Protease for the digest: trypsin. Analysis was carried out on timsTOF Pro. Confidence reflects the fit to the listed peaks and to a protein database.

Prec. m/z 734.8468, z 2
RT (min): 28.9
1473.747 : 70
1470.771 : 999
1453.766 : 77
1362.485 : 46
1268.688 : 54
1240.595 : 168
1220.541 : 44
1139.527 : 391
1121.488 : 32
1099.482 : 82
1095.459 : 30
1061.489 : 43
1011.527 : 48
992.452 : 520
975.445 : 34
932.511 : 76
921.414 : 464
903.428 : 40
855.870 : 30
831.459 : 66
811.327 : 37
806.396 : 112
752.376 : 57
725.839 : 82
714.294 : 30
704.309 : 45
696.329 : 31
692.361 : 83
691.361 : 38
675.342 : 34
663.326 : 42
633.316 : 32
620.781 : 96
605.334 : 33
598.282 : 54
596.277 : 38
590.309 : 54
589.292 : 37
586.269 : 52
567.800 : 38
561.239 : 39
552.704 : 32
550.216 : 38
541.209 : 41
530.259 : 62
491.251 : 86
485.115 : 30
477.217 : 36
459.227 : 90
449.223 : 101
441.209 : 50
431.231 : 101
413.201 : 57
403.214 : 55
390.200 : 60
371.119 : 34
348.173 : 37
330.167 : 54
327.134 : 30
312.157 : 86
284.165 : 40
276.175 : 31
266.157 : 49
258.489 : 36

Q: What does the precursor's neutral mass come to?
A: Using (m/z − 1.00728) × 2, the mass is 1467.679 Da.

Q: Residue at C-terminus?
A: That is lysine (K).

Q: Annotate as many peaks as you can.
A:
  390.200 y3
  491.251 y4
  691.361 y6
  806.396 y7
  921.414 y8
  992.452 y9
  1139.527 y10
  620.781 y11++
  330.167 b3
  975.445 y9-NH3
  312.157 b3-H2O
  459.227 b4-H2O
  530.259 b5-H2O
  1061.489 b10-H2O
  725.839 parent-H2O++

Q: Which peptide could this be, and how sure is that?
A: EVTFADDSITDQK
P(correct): 0.99

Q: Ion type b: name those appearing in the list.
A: b3.

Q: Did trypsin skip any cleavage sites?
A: The peptide contains none.

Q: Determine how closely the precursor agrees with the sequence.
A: The computed m/z is 734.8437; the error is therefore +4.2 ppm.